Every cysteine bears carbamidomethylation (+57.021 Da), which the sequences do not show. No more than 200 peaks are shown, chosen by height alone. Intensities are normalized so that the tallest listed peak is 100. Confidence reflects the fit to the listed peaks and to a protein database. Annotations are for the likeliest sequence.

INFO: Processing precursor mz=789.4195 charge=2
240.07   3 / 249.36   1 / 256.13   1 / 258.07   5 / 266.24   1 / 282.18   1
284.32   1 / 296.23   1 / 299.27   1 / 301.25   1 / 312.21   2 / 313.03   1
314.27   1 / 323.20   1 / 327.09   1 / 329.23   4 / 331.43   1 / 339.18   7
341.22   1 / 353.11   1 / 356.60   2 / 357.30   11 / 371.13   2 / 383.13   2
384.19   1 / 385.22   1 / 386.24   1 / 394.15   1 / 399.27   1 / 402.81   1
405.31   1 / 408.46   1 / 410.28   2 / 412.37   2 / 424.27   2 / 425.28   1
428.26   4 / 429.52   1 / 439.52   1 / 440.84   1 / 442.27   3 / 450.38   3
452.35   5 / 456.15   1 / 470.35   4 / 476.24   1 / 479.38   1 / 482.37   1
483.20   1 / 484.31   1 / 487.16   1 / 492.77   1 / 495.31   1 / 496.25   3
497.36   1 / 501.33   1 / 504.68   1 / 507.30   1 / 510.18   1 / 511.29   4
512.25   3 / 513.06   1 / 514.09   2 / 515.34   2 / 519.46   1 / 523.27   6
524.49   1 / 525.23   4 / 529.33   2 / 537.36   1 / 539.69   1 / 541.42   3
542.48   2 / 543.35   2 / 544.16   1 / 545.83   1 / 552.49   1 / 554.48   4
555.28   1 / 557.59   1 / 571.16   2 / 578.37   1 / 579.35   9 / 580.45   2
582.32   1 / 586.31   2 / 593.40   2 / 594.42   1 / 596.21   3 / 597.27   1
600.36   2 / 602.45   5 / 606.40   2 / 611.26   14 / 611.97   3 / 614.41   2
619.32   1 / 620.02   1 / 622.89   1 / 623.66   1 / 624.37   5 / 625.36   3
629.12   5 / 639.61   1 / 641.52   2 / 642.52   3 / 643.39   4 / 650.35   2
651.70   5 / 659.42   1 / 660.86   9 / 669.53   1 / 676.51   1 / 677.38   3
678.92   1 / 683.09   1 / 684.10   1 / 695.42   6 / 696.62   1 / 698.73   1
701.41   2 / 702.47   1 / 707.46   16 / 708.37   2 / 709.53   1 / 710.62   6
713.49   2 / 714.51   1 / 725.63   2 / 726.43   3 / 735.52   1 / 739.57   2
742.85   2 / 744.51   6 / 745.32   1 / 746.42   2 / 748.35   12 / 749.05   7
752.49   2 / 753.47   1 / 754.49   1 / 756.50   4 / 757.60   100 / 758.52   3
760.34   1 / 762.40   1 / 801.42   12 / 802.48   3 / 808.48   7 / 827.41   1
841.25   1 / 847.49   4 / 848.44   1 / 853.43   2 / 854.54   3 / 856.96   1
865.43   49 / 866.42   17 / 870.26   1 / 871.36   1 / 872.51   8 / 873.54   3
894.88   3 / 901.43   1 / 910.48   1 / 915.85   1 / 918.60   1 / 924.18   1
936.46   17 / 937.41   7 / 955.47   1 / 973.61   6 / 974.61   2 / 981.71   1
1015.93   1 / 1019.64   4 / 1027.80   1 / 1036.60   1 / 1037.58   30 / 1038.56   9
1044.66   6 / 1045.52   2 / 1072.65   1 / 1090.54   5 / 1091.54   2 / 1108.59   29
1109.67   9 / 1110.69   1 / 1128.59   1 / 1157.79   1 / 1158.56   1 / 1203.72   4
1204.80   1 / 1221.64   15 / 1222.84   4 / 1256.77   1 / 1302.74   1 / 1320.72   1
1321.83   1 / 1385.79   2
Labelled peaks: 450.38 [y3] | 579.35 [y4] | 650.35 [y5] | 707.46 [y6] | 808.48 [y7] | 865.43 [y8] | 936.46 [y9] | 1037.58 [y10] | 1108.59 [y11] | 1221.64 [y12] | 611.26 [y12++] | 660.86 [y13++] | 357.30 [b4] | 470.35 [b5] | 541.42 [b6] | 642.52 [b7] | 713.49 [b8] | 847.49 [y8-H2O] | 1019.64 [y10-H2O] | 1090.54 [y11-H2O] | 1203.72 [y12-H2O] | 339.18 [b4-H2O] | 452.35 [b5-H2O] | 624.37 [b7-H2O] | 695.42 [b8-H2O] | 752.49 [b9-H2O] | 329.23 [a4] | 442.27 [a5] | 580.45 [y4 M+1] | 708.37 [y6 M+1] | 714.51 [b8 M+1] | 753.47 [b9-H2O M+1] | 848.44 [y8-H2O M+1] | 866.42 [y8 M+1] | 937.41 [y9 M+1] | 1038.56 [y10 M+1] | 1091.54 [y11-H2O M+1] | 1109.67 [y11 M+1] | 1204.80 [y12-H2O M+1] | 1222.84 [y12 M+1]
Possible identities:
  SAVVIATAGTGAEM[Oxidation]KR (confident)
Mods: oxidation on M14
Monoisotopic mass: 1576.8243 Da
Explained intensity: 45%
Bonds covered: 11 of 15
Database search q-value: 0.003
From protein: Lipoprotein (MXAN_2710, Q1D8U6)
Measured neutral mass: 1576.824 Da

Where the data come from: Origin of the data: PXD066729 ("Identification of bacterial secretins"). The study identifies the proteins forming slime-secreting nozzle structures in gliding myxobacteria and cyanobacteria. Nozzle-enriched fractions from cell envelopes of Myxococcus xanthus and several filamentous cyanobacteria were purified by density gradients and analysed by mass spectrometry to identify PilQ/GspD family secretins. Experimental condition: organism: Microcoleus autumnalis (Phormidium autumnale); material: cell envelope. Protein cleavage by trypsin. Instrument: LTQ Orbitrap Elite, CID. Low-resolution MS/MS; allow 0.5 m/z on fragment masses.